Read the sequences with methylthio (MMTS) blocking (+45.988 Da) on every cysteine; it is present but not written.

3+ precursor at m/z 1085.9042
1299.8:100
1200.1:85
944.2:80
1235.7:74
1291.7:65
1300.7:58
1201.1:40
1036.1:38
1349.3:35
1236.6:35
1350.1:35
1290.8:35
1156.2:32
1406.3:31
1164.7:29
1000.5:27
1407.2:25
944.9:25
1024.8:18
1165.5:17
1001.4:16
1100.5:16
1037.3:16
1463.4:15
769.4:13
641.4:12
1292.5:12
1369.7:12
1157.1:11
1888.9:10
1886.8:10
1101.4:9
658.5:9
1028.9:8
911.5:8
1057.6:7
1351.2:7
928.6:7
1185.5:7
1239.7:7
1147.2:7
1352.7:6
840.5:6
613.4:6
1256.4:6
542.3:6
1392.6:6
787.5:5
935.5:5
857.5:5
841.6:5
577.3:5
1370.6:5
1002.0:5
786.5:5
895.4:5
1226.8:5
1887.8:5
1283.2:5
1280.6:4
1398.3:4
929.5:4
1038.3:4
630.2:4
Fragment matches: y4+ 577.3, y15++ 895.4, y16+ +P 1886.8, y16++ 944.2, y17++ +L 1000.5, y18++ +A 1036.1, y19++ +E 1100.5, y20++ +Q 1164.7, y21++ +A 1200.1, y22++ +A 1235.7, y23++ +Q 1299.8, y24++ +V 1349.3, y25++ +N 1406.3, y27+++ +FL 1024.8, b6+ 658.5, b7+ +Q 786.5, b8+ +A 857.5, b9+ +A 928.6, b11+ +QE 1185.5, b13+ +AL 1369.7, y22-H2O++ 1226.8, y23-H2O++ 1290.8, b5-NH3+ 542.3, b6-NH3+ 641.4, b7-NH3+ 769.4, b8-NH3+ 840.5, b9-NH3+ 911.5, b12-NH3+ 1239.7, b13-NH3+ 1352.7, b13+ 13C 1370.6, y16+ 13C 1887.8
Putative peptide: LAFLNVQAAQEALPGIIDIMAEELKWDEK
Confidence in the match: probable
Mass error: +0.3 ppm; Intensity explained: 58%; Protein: Glycerol-3-phosphate dehydrogenase (BEMITA_LOCUS6908, A0A9P0F3C6); Protein positions: 553-581; Protein's organism: Bemisia tabaci

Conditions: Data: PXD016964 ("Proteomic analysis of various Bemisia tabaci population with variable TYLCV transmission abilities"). Derived from Bemisia tabaci. The sample was digested using trypsin. Measurements were performed with LTQ Orbitrap Velos as the instrument. Fragments were measured at unit resolution, so match them within 0.5 m/z.